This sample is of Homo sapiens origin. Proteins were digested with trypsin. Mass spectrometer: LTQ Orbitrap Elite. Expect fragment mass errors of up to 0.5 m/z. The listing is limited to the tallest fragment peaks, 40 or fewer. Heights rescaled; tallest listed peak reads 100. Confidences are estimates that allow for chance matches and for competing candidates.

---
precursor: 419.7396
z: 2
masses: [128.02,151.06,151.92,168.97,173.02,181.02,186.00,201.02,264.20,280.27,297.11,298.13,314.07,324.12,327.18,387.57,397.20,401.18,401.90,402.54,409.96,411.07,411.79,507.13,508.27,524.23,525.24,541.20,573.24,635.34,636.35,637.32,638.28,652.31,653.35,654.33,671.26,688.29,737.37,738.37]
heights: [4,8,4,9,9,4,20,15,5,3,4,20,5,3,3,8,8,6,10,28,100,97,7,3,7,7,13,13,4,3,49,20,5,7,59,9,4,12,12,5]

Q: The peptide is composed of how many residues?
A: Number of residues: 7.

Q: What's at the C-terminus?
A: The residue is lysine (K).

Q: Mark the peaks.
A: {"151.06": "y1", "298.13": "y2", "397.20": "y3", "525.24": "y4", "653.35": "y5", "327.18": "y5++", "186.00": "b2", "314.07": "b3", "541.20": "b5", "688.29": "b6", "508.27": "y4-NH3", "635.34": "y5-H2O", "636.35": "y5-NH3", "168.97": "b2-NH3", "297.11": "b3-NH3", "524.23": "b5-NH3", "671.26": "b6-NH3", "637.32": "y5-NH3 iso1", "654.33": "y5 iso1"}

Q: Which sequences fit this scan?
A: GQQQVFK[+4.0251] 99%